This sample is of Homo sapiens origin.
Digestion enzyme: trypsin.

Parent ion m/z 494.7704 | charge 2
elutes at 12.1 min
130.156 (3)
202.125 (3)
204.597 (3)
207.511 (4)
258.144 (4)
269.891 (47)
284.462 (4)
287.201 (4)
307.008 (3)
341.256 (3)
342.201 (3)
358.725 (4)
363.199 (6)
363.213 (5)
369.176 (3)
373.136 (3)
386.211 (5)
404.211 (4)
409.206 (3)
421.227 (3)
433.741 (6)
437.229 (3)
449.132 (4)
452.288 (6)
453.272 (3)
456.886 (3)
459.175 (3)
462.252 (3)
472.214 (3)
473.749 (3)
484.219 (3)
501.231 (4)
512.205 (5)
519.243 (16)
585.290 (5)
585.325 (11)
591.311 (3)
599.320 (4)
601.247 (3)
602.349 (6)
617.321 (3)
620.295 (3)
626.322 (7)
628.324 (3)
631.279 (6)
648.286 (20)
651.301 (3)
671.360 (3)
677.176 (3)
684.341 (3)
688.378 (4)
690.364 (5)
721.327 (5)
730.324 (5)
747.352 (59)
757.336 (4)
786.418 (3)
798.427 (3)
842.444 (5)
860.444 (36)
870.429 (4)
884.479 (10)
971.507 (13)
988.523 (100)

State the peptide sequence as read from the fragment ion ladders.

With m/z 494.7704 and charge 2+, the precursor has a neutral mass of 987.526 Da.

The y series goes from the C-terminus, and its starting value is water plus a proton (19.018):
y? 404.211: +385.193 = an unread stretch
y? 519.243: +115.032 = D
y? 648.286: +129.043 = E
y? 747.352: +99.066 = V
y? 860.444: +113.092 = L/I
From the final y ion to the full peptide (MH+): 128.09 = K

b series, read from the N-terminus, starting from a proton (1.007):
b? 341.256: +340.249 = an unread stretch
b? 585.325: +244.069 = perhaps D + E, or M(+15.99) + P (order unknown)
Last b -> MH+ - H2O (whole peptide): 385.20 = an unread stretch

From these steps alone: KLVED[385.193 Da]. Mass does not tell L from I, so L stands for either.

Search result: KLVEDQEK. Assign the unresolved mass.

385.193 Da is QEK, whose residues add up to 385.196.
Whole peptide: calculated 987.524 Da, measured 987.526.

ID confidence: almost certain
Assigned peaks:
- y2-H2O, 258.144
- b3, 341.256
- internal LVE, 342.201
- internal EDQ, 373.136
- y3-H2O, 386.211
- y3, 404.211
- b4-H2O, 452.288
- b4-NH3, 453.272
- y4-H2O, 501.231
- y4, 519.243
- b5, 585.325
- y5, 648.286
- y6-NH3, 730.324
- y6, 747.352
- y7, 860.444